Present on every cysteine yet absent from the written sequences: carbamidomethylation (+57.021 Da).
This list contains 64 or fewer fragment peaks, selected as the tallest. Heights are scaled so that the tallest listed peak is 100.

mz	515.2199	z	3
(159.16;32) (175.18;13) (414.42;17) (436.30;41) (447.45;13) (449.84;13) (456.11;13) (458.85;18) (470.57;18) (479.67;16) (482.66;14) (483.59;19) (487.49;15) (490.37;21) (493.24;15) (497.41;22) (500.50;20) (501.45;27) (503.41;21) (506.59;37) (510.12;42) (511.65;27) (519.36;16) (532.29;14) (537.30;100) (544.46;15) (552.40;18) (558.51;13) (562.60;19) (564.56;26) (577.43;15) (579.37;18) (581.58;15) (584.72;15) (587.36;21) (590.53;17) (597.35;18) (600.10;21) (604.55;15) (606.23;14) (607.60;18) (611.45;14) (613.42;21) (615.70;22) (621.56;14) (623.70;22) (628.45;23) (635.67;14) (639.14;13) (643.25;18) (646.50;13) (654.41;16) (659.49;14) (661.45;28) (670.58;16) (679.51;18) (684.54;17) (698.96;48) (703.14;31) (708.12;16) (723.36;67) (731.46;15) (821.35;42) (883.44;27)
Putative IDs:
* KGEVSCCWTCTR | 99%
Modifications: only the fixed ones | Molecular formula: C61H98N20O21S3 | Calculated mass: 1542.6378 Da | Error: +0.1 ppm | Backbone bonds with an ion: 5 of 11 | Protein's organism: Pogona vitticeps | Measured neutral mass: 1542.638 Da | Order not shown by the fragments: K1-C6, C10-T11
Interpreted peaks:
(159.16;32) [immonium W] (175.18;13) [y1] (414.42;17) [unassigned] (436.30;41) [y3] (447.45;13) [unassigned] (449.84;13) [unassigned] (456.11;13) [unassigned] (458.85;18) [unassigned] (470.57;18) [unassigned] (479.67;16) [unassigned] (482.66;14) [unassigned] (483.59;19) [unassigned] (487.49;15) [unassigned] (490.37;21) [unassigned] (493.24;15) [unassigned] (497.41;22) [unassigned] (500.50;20) [unassigned] (501.45;27) [unassigned] (503.41;21) [unassigned] (506.59;37) [unassigned] (510.12;42) [unassigned] (511.65;27) [unassigned] (519.36;16) [y4-H2O] (532.29;14) [unassigned] (537.30;100) [y4] (544.46;15) [unassigned] (552.40;18) [unassigned] (558.51;13) [unassigned] (562.60;19) [unassigned] (564.56;26) [unassigned] (577.43;15) [unassigned] (579.37;18) [unassigned] (581.58;15) [unassigned] (584.72;15) [unassigned] (587.36;21) [unassigned] (590.53;17) [unassigned] (597.35;18) [unassigned] (600.10;21) [unassigned] (604.55;15) [unassigned] (606.23;14) [unassigned] (607.60;18) [unassigned] (611.45;14) [unassigned] (613.42;21) [unassigned] (615.70;22) [unassigned] (621.56;14) [unassigned] (623.70;22) [unassigned] (628.45;23) [unassigned] (635.67;14) [unassigned] (639.14;13) [unassigned] (643.25;18) [unassigned] (646.50;13) [unassigned] (654.41;16) [unassigned] (659.49;14) [unassigned] (661.45;28) [b6] (670.58;16) [unassigned] (679.51;18) [unassigned] (684.54;17) [unassigned] (698.96;48) [unassigned] (703.14;31) [unassigned] (708.12;16) [unassigned] (723.36;67) [y5] (731.46;15) [unassigned] (821.35;42) [b7] (883.44;27) [y6]

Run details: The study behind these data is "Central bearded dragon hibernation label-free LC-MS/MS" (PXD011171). This one is from Pogona vitticeps. Peptides were produced with trypsin as the protease. Acquisition was done on Orbitrap Fusion Lumos. MS2 resolution: low (0.5 m/z tolerance).